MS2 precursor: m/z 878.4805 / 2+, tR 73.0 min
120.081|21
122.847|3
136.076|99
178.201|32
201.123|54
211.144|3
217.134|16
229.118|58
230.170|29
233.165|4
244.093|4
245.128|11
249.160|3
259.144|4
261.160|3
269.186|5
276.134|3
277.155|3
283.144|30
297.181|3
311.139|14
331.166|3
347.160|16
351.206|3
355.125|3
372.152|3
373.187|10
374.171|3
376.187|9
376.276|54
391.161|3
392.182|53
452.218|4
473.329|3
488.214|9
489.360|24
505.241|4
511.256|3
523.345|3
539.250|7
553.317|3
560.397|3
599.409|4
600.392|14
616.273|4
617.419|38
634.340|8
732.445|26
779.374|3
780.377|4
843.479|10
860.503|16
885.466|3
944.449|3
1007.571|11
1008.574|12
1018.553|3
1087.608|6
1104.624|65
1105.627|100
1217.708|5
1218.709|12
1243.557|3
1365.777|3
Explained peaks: 376.276 y_1 +K[TMT6plex], 489.360 y_2 +L, 617.419 y_3 +Q, 732.445 y_4 +D, 860.503 y_5 +Q, 1007.571 y_6 +F, 1104.624 y_7 +P, 1217.708 y_8 +L, 229.118 b_2 +DI, 392.182 b_3 +Y, 539.250 b_4 +F, 599.409 y_3-H2O, 600.392 y_3-NH3, 843.479 y_5-NH3, 1087.608 y_7-NH3, 374.171 b_3-H2O, 201.123 a_2, 511.256 a_4, 211.144 internal LP, 217.134 internal PF-CO, 233.165 internal FL-CO, 244.093 internal QD, 245.128 internal PF, 249.160 internal IY-CO, 261.160 internal FL, 276.134 internal FQ, 277.155 internal IY, 283.144 internal YF-CO, 311.139 internal YF, 372.152 internal QDQ, 373.187 internal PFQ, 391.161 internal FQD, 488.214 internal PFQD, 616.273 internal PFQDQ, 120.081 imm F, 136.076 imm Y, 230.170 intact tag, 1008.574 y_6 iso1
Proposed peptides:
- DIYFLPFQDQLK[TMT6plex] 0.99
PTMs: a TMT 6/10/11-plex tag on K12
Molecular formula: C82[13C]4H127N16[15N]O22
Precursor mass error: +1.0 ppm
Bonds covered: 10 of 11
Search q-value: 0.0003
Protein: von Willebrand factor A domain-containing protein 8 (Vwa8, Q8CC88)
Position in protein: 264-275
Stretches of unproven order: D1-I2

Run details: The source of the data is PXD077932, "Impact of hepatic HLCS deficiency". The sample material stems from Mus musculus. Recorded for this sample: run type: fraction series; material: liver; genotype: Hlcs floxed; time: 24 h fasted; tmt mix: eGFP-injected control and iCre-injected Hlcs liver knockout; fraction: 5. Proteins were subjected to digestion with trypsin. Note that the data were acquired on Orbitrap Fusion Lumos with HCD fragmentation.